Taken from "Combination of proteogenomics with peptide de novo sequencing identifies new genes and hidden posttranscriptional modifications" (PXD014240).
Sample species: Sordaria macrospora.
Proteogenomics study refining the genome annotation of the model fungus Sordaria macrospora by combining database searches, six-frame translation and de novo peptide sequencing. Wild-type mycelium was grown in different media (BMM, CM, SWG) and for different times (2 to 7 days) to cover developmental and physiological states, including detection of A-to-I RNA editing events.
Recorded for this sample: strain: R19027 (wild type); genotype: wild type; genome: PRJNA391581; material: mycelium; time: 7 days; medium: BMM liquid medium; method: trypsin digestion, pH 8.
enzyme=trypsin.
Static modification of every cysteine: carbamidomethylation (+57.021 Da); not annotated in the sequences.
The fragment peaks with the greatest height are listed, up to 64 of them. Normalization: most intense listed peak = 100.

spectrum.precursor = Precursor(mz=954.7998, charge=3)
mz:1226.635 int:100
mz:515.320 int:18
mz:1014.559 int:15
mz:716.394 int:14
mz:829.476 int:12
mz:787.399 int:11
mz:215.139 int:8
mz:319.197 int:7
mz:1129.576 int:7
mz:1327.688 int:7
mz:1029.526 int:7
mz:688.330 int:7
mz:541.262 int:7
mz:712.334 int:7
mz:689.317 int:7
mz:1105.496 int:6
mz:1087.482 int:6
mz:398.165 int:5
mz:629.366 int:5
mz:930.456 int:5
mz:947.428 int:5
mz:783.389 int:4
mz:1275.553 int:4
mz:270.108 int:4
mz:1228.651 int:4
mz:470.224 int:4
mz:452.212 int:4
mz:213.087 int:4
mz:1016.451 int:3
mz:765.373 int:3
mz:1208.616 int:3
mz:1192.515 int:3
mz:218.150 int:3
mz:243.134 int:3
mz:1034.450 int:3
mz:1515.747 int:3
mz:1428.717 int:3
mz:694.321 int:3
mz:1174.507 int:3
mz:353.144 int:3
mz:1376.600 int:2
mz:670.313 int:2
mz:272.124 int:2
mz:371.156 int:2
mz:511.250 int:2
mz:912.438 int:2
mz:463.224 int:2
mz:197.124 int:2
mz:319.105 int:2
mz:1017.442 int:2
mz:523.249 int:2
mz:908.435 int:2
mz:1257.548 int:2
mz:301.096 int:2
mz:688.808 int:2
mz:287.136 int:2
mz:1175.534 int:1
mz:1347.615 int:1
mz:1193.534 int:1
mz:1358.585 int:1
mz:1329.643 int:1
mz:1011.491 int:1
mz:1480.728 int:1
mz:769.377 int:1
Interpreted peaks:
- y12+, 1226.635
- y5+, 515.320
- y10+, 1014.559
- y7+, 716.394
- y8+, 829.476
- a2+, 215.139
- y3+, 319.197
- y11+, 1129.576
- y13+, 1327.688
- b10+, 1029.526
- internal-PN(deam)GTVA, 541.262
- internal-PDGQ, 398.165
- y6+, 629.366
- b9+, 930.456
- b8+, 783.389
- internal-PN(deam)G, 270.108
- internal-PN(deam)GTV, 470.224
- internal-PN(deam), 213.087
- b8-H2O+, 765.373
- y12-H2O+, 1208.616
- y2+, 218.150
- b2+, 243.134
- y15+, 1515.747
- y14+, 1428.717
- internal-PN(deam)GT, 371.156
- internal-PDGQL, 511.250
- b9-H2O+, 912.438
- internal-CSA, 319.105
- y18-H2O++, 908.435
- internal-CSA-H2O, 301.096
- b13+, 1347.615
Candidate: ELPN(deam)GTVAFVCSASTTPDGQLSNPVTAK (low)